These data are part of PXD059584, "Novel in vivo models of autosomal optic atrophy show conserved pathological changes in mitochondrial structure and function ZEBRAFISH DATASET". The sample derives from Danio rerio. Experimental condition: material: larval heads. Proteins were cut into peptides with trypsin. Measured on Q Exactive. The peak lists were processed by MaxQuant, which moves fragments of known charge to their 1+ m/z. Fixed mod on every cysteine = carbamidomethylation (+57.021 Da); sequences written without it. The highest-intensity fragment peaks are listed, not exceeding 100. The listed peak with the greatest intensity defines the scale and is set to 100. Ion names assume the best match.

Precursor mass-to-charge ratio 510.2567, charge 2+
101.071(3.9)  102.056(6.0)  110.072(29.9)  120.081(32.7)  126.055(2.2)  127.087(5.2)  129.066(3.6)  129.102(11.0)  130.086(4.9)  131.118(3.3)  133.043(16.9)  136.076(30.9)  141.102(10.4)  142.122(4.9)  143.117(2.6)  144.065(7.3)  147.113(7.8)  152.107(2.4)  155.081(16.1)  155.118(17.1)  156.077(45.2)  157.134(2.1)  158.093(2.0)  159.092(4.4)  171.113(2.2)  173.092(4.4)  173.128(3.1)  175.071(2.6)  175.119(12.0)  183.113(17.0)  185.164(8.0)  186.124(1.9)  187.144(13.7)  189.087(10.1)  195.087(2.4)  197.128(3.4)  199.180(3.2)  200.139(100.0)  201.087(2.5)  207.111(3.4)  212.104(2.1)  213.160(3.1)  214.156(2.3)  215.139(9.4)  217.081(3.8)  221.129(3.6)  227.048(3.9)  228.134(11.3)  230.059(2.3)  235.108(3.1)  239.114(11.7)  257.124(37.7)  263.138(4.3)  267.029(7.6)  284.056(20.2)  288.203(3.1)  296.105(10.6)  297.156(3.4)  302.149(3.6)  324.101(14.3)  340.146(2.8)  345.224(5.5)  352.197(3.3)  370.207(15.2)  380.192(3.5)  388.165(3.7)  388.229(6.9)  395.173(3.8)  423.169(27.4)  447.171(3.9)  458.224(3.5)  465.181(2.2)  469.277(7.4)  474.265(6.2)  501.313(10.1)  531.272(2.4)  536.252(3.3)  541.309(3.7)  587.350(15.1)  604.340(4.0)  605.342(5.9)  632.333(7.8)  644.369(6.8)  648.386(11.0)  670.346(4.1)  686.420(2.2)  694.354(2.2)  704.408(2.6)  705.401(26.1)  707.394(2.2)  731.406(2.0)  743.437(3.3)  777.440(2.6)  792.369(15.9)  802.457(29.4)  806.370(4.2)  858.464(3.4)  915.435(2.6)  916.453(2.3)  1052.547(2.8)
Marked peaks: 156.077 [y1 +H] | 257.124 [y2 +T] | 370.207 [y3 +I] | 469.277 [y4 +V] | 632.333 [y5 +Y] | 792.369 [y6 +C] | 228.134 [b2 +NI] | 388.165 [b3 +C] | 239.114 [y2-H2O] | 352.197 [y3-H2O] | 200.139 [a2] | 423.169 [internal-CYV] | 536.252 [internal-ICYV] | 110.072 [Imm-H] | 133.043 [Imm-C(cam)] | 136.076 [Imm-Y]
Proposed peptide: NICYVITH
P(correct): 0.55
Alternative assignments: NLCYVITH [0.35]